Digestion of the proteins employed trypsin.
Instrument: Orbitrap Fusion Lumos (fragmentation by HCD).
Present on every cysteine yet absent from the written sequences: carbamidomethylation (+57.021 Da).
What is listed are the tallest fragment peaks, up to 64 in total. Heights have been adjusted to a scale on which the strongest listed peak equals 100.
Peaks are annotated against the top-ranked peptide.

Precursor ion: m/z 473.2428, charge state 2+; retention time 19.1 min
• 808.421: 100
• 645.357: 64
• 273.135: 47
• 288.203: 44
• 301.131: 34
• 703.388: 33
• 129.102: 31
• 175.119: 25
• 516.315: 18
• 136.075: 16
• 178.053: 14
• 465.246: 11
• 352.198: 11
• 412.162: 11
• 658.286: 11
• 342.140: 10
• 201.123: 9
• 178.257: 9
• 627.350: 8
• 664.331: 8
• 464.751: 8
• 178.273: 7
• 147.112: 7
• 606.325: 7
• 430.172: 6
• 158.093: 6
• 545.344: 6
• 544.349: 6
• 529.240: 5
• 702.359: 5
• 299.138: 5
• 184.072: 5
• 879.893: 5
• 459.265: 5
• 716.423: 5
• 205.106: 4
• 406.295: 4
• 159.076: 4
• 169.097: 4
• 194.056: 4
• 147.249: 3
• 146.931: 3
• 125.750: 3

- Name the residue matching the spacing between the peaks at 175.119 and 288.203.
  For a gap of 113.084, the match is leucine or isoleucine (L/I), with residue mass 113.084.

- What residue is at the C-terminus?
  That is arginine (R).

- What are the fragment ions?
  136.075 immonium Y
158.093 y1-NH3
175.119 y1
273.135 a2
288.203 y2
301.131 b2
412.162 b3-H2O
430.172 b3
516.315 y4
529.240 b4
627.350 y5-H2O
645.357 y5
658.286 b5
808.421 y6

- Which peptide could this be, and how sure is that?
  HYEVEIR, confident, 99%

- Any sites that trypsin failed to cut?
  No, none.

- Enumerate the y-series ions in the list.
  y1, y2, y4, y5 and y6.

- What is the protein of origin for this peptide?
  Very-long-chain enoyl-CoA reductase (Tecr, Q9CY27), residues 3 to 9.